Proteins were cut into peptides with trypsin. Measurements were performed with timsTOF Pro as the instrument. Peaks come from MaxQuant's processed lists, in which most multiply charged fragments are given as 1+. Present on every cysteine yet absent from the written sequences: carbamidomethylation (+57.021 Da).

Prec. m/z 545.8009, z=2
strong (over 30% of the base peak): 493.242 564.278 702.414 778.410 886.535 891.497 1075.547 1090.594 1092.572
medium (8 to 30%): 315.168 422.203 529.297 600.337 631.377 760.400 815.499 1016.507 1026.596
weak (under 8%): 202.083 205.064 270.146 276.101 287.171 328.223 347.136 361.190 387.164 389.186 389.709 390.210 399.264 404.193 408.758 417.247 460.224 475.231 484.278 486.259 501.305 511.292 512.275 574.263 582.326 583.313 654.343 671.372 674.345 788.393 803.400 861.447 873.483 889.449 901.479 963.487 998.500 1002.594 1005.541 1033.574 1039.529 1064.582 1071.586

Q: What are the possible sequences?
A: GM(+15.99)ALAK(+86.04)EIR, good

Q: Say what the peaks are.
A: 205.064 b2; 276.101 b3; 361.190 a4; 389.186 b4; 417.247 y3; 460.224 b5; 631.377 y4; 702.414 y5; 803.400 b7; 815.499 y6; 886.535 y7; 1033.574 y8; 1090.594 precursor

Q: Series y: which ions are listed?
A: y3, y4, y5, y6, y7 and y8.

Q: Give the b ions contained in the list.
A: b2, b3, b4, b5 and b7.

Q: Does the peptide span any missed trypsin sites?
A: None present.